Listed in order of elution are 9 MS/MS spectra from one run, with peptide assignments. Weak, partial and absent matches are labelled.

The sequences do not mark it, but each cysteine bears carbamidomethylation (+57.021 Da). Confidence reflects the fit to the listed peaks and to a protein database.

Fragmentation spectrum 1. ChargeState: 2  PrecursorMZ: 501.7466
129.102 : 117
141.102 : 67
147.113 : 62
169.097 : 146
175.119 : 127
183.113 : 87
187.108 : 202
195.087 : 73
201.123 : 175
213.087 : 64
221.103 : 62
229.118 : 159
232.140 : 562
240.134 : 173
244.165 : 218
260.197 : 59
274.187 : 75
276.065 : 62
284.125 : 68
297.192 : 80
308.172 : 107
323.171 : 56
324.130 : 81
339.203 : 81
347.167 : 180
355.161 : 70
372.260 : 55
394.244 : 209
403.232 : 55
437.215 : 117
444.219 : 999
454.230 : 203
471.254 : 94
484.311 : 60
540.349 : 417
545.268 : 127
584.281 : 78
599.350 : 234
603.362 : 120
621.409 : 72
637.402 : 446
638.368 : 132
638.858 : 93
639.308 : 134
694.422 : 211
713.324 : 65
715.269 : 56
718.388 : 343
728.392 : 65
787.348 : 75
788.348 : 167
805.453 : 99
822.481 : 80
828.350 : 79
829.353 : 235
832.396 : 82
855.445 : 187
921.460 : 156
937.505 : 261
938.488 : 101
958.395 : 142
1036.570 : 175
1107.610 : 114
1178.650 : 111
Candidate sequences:
1. M[Oxidation]HDMLLAR (confidence 0.75)
2. other (confidence 0.25)
Marked peaks:
175.12,y1
221.10,b2-CH4SO
603.36,y5
718.39,y6
855.45,y7

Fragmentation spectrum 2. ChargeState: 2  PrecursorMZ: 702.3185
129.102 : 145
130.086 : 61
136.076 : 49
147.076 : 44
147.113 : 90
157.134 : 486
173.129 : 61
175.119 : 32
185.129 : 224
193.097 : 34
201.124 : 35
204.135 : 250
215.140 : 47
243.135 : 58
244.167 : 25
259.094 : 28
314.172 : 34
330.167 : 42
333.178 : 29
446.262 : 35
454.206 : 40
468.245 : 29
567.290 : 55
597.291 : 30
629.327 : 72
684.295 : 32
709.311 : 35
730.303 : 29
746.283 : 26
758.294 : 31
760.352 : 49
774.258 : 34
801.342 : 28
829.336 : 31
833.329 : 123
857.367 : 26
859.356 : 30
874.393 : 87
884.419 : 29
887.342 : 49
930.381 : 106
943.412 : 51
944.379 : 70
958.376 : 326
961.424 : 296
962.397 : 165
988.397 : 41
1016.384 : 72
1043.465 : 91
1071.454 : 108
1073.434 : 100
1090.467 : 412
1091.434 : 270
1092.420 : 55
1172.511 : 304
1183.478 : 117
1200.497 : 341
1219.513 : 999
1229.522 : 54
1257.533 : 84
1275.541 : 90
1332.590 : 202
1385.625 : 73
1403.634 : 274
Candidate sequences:
1. ALEESNYELEGK with a sodium ion in place of a proton (+21.982 Da) (unlocalised) (confidence 0.90)
Marked peaks:
129.10,y1-H2O
130.09,y1-NH3
136.08,Imm-Y
147.11,y1
157.13,a2
185.13,b2
204.14,y2
215.14,LE-CO internal
243.14,LE internal
259.09,EE internal
314.17,b3
333.18,y3
446.26,y4
597.29,y5
760.35,y6
857.37,y7-NH3
874.39,y7
930.38,a8
943.41,y8-H2O
958.38,b8
961.42,y8
1043.47,a9
1071.45,b9
1073.43,y9-NH3
1090.47,y9
1172.51,a10
1183.48,b10-NH3
1200.50,b10
1219.51,y10
1257.53,b11
1332.59,y11
1403.63,parent

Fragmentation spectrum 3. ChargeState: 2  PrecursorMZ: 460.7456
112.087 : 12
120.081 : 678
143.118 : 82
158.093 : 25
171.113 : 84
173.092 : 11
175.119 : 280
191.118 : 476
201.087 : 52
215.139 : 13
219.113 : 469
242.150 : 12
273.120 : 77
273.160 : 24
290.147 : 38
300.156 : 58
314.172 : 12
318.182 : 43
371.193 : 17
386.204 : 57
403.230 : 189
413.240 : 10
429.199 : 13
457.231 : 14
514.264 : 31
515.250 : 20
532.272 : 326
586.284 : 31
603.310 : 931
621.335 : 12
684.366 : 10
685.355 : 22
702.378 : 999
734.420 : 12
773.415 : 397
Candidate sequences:
1. FAVAEVD[Methyl]R (confidence 0.30)
2. FAVAE[Methyl]VDR (confidence 0.05)
3. other (confidence 0.65)
Localization is not certain.
Marked peaks under the best match:
112.09,Imm-R-NH3
120.08,Imm-F
143.12,AV-CO internal
158.09,y1-NH3
171.11,AV internal
173.09,AE-CO internal
175.12,y1
191.12,a2
201.09,AE internal
219.11,b2
242.15,AVA internal
300.16,VAE internal
318.18,b3
371.19,AVAE internal
386.20,y3-NH3
403.23,y3
429.20,AEVD[Methyl] internal
514.26,y4-H2O
515.25,y4-NH3
532.27,y4
586.28,y5-NH3
603.31,y5
684.37,y6-H2O
685.36,y6-NH3
702.38,y6
773.42,y7

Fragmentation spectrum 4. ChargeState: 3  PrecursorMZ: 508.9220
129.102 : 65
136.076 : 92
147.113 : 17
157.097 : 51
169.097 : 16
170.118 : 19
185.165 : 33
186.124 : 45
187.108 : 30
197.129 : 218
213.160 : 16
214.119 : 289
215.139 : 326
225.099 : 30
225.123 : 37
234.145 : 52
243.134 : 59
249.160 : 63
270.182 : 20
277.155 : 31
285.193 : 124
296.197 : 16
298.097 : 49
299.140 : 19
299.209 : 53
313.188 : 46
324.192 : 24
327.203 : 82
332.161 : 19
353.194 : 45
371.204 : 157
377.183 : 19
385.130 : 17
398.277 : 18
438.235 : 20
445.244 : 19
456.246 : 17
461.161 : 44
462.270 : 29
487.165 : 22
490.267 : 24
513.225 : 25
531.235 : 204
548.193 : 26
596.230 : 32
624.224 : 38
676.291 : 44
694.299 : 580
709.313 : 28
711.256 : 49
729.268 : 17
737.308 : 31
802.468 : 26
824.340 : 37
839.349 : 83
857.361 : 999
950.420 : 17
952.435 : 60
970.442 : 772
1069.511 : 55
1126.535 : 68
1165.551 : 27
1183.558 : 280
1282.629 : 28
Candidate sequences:
1. EIVGGVLYYCHSK (confidence 0.75)
2. other (confidence 0.25)
Marked peaks:
129.10,y1-H2O
136.08,Imm-Y
147.11,y1
157.10,VG internal
185.17,IV-CO internal
213.16,IV internal
214.12,VGG internal
215.14,a2
225.10,HS internal
225.12,b2-H2O
234.15,y2
243.13,b2
249.16,LY-CO internal
270.18,IVG internal
277.16,LY internal
298.10,CH internal
313.19,VGGV internal
324.19,b3-H2O
327.20,IVGG internal
353.19,y3-H2O
371.20,y3
385.13,CHS internal
438.24,b5-H2O
456.25,b5
461.16,YCH internal
487.17,YYC internal
513.23,y4-H2O
531.24,y4
548.19,YCHS internal
624.22,YYCH internal
676.29,y5-H2O
694.30,y5
839.35,y6-H2O
857.36,y6
952.44,y7-H2O
970.44,y7
1069.51,y8
1126.54,y9
1165.55,y10-H2O
1183.56,y10
1282.63,y11

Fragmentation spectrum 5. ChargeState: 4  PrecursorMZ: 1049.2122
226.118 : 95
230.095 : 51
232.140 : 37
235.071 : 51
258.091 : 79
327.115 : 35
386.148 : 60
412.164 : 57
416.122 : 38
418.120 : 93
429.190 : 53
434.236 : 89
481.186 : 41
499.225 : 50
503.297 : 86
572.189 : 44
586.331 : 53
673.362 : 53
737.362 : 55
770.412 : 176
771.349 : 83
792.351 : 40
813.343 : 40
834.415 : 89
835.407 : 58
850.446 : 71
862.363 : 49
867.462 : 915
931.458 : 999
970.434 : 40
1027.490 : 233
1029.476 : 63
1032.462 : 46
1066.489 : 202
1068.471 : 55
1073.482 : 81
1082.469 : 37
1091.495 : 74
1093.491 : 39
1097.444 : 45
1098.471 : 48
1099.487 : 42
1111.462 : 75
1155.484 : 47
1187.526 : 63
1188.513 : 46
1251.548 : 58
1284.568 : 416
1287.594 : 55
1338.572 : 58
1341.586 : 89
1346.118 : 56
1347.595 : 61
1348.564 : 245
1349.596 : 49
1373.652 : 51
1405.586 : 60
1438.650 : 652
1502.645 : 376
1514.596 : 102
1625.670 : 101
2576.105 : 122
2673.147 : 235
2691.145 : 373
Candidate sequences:
1. N[Deamidated]GLQDHCERPECKPPTPQCLASNPGPCCPPSM[Oxidation]GLTGR as its M+1 isotope (confidence 0.85)
2. other (confidence 0.15)
Calculated mass: 4191.8111 Da
Marked peaks:
226.12,PQ internal
230.10,PC-CO internal
232.14,y2
258.09,PC internal
386.15,PQC internal
412.16,PGPC internal
418.12,PCC internal
503.30,y5
586.33,y6-CH4SO
673.36,y7-CH4SO
737.36,y7
770.41,y8-CH4SO
813.34,b13^2
834.42,y8
867.46,y9-CH4SO
931.46,y9
1073.48,b18^2
1091.50,y10
1111.46,b9
1187.53,y22^2
1251.55,y11
1284.57,y24^2
1348.56,y12
1405.59,y13
1438.65,y14-CH4SO
1502.65,y14
1625.67,b13
2673.15,b23-H2O
2691.15,b23

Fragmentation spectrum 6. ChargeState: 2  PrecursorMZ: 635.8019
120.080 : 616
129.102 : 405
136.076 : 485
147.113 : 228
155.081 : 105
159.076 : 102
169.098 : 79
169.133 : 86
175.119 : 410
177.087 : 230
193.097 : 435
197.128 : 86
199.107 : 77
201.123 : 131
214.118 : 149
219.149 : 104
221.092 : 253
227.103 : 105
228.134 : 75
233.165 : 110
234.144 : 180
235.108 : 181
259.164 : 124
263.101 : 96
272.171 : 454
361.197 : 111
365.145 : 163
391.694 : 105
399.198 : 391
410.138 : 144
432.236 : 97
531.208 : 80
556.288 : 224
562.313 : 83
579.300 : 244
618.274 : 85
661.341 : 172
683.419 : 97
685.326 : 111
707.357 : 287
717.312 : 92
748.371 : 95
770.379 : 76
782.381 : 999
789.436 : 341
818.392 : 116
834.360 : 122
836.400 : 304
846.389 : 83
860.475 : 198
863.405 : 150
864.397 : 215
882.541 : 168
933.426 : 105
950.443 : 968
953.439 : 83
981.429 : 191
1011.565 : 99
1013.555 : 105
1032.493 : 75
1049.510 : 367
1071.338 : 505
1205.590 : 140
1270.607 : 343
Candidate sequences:
1. GYVNEQFAWR as its M+1 isotope (confidence 0.90)
Calculated mass: 1268.5938 Da; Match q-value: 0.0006
Marked peaks:
120.08,Imm-F
136.08,Imm-Y
175.12,y1
193.10,a2
221.09,b2
361.20,y2
432.24,y3
579.30,y4
707.36,y5
818.39,y6-H2O
836.40,y6
950.44,y7
1032.49,y8-NH3
1049.51,y8

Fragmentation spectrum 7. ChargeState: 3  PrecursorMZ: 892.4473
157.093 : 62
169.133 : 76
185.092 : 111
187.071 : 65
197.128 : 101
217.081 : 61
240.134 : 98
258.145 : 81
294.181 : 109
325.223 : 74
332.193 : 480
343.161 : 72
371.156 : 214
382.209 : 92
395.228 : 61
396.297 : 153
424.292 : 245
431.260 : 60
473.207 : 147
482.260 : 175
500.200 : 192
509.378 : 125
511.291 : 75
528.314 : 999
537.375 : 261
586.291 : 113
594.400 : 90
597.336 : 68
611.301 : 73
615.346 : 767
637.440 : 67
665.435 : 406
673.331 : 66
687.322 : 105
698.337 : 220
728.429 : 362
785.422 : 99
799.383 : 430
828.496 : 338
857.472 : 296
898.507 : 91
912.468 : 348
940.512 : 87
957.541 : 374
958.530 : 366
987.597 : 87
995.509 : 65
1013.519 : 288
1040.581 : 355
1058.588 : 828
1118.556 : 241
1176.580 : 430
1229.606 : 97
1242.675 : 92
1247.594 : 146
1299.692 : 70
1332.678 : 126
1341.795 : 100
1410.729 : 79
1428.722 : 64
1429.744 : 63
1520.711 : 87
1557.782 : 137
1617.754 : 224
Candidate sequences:
1. LAKPVM[Oxidation]ELSENNGVYTLTSESTFK as its M+1 isotope (confidence 0.75)
2. LAKPVM[Oxidation]ELSEN[Deamidated]NGVYTLTSESTFK (confidence 0.10)
3. LAKPVM[Oxidation]ELSENN[Deamidated]GVYTLTSESTFK (confidence 0.10)
Deamidation and a 13C precursor both add about 1 Da.
Marked peaks under the best match:
197.13,b4-NH3^2
294.18,y2
325.22,KPV internal
395.23,y3
473.21,PVM[Oxidation]E internal
482.26,y4
586.29,PVM[Oxidation]EL internal
611.30,y5
698.34,y6
785.42,b7
799.38,y7
898.51,b8
912.47,y8
995.51,y9-H2O
1013.52,y9
1176.58,y10
1332.68,y12

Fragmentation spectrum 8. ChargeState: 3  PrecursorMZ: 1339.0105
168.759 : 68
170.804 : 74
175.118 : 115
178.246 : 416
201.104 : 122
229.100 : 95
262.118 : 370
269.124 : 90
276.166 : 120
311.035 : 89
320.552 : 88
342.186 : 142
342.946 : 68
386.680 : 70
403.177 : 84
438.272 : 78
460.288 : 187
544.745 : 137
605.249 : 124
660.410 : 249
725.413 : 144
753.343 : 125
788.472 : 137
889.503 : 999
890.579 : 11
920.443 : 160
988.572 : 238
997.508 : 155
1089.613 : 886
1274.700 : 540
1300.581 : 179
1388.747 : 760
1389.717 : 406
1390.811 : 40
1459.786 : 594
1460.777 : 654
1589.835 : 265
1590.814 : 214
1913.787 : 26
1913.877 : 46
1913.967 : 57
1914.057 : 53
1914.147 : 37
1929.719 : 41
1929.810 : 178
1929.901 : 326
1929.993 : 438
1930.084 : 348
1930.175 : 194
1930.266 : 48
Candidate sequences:
1. FNVEDWPSIKPTTPWGQTPMLEANGQTVTQSIAITR as its M+1 isotope (confidence 0.90)
Calculated mass: 4012.9993 Da; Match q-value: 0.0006
Marked peaks:
175.12,y1
201.10,PM-CO internal
229.10,PM internal
262.12,b2
276.17,y2
342.19,PML internal
460.29,y4
605.25,b5
660.41,y6
788.47,y7
889.50,y8
988.57,y9
1089.61,y10
1274.70,y12
1388.75,y13
1459.79,y14
1460.78,y14 13C
1929.99,y18

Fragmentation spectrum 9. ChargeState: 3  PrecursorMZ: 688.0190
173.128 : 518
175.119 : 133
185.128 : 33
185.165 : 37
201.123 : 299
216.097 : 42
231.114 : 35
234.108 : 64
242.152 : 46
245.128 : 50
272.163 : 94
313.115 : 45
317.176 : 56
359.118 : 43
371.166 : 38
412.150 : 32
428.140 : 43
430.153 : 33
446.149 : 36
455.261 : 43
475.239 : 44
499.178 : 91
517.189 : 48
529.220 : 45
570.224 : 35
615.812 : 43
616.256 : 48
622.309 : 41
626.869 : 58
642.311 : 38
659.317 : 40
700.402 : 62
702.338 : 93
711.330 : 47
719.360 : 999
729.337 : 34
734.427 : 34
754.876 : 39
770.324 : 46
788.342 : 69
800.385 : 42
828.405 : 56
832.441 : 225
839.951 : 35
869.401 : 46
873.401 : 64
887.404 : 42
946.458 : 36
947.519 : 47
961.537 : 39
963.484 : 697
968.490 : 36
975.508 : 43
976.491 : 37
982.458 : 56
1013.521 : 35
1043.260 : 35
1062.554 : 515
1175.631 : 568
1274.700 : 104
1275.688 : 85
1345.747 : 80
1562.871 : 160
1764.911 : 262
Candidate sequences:
1. SLASN[Deamidated]GADAVLVMIPFYHR (confidence 0.90)
Calculated mass: 2061.0353 Da
Marked peaks:
173.13,a2
175.12,y1
185.13,LA internal
201.12,b2
231.11,VM internal
245.13,PF internal
272.16,b3
359.12,N[Deamidated]GAD internal
475.24,y3
622.31,y4
702.34,y5-NH3
719.36,y5
770.32,b9-H2O
788.34,b9
832.44,y6
869.40,b10-H2O
887.40,b10
946.46,y7-NH3
963.48,y7
1062.55,y8
1175.63,y9
1274.70,y10
1345.75,y11

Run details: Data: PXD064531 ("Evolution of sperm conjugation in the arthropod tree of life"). The sample: organism: Cuerna striata; material: spermatostyles (pooled from several males); extract: SDS-PAGE gel slice, in-gel tryptic digest; fraction: gel slice 4. Cleaved with trypsin. Instrument: Orbitrap Fusion Lumos.